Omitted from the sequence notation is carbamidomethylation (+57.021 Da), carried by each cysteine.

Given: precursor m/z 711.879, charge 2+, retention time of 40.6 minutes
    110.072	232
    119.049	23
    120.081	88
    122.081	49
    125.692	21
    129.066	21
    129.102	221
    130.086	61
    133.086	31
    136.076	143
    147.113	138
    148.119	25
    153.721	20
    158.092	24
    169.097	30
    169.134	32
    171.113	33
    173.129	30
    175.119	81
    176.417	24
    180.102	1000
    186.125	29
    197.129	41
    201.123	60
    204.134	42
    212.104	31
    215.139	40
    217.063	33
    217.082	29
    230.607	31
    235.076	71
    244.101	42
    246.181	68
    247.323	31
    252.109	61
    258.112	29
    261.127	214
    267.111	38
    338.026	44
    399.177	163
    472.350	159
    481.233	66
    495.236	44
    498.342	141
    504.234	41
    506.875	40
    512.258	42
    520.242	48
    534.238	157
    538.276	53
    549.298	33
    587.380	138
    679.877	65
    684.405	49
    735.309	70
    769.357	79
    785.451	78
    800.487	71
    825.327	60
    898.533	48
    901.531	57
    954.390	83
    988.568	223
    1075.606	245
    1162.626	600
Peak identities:
mz,ion
147.113,y(1)
246.181,y(2)
472.350,y(4)
587.380,y(5)
800.487,y(7)
901.531,y(8)
988.568,y(9)
1075.606,y(10)
1162.626,y(11)
261.127,b(2)
129.102,y(1)-H2O
130.086,y(1)-NH3
197.129,b(2)-CH4SO
679.877,p-CH4SO++
Best hit: IM[Oxidation]SSSTNVDLLVK
Match confidence: 99%
PTMs: oxidation on M2; Formula: C60H107N15O22S; Monoisotopic mass: 1421.7436 Da; Intensity explained: 38%; Backbone bonds with an ion: 9 of 12; Source protein: Protein SAAL1 (SAAL1, Q96ER3); Position in protein: 190-202; Precursor neutral mass: 1421.743 Da

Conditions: The sample under study is from Homo sapiens. Fragmented by HCD.